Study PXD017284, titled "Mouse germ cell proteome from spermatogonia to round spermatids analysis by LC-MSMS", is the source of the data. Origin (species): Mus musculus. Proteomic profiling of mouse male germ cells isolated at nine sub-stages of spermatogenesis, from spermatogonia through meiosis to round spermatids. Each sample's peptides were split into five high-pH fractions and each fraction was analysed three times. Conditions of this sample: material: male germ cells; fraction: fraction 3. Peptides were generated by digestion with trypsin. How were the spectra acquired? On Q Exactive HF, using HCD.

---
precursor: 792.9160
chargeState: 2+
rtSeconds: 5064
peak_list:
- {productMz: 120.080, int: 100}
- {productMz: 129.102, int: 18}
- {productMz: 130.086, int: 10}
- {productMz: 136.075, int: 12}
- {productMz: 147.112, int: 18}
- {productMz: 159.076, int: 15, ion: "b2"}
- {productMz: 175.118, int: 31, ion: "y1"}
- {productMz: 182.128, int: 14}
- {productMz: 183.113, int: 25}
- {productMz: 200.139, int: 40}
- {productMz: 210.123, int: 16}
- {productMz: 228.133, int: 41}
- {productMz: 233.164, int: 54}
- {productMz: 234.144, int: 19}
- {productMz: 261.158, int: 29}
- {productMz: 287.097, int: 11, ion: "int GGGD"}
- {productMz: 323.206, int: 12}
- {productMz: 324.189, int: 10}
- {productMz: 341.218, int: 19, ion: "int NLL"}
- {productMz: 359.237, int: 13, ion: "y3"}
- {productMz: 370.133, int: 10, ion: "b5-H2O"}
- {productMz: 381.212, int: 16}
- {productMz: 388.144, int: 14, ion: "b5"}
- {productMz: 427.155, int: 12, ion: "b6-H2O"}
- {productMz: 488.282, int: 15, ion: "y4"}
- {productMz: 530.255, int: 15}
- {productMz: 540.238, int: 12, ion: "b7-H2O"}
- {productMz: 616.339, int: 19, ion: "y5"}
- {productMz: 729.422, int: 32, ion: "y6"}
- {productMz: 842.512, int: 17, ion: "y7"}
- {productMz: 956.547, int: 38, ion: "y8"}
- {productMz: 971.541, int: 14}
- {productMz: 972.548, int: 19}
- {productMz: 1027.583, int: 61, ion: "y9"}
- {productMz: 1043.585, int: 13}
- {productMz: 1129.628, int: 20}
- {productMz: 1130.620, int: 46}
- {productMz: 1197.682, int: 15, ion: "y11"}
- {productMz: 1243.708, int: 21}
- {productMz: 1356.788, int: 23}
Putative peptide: TGGGDGLANLLQELAR (high)
Modified residues: none
Mass error: -5.9 ppm
Bonds covered: 10 of 15
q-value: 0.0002
Taxon: Mus musculus
Observed mass: 1583.817 Da
Residues the ladder does not order: T1-G2, G3-D5, G6-L7, L14-A15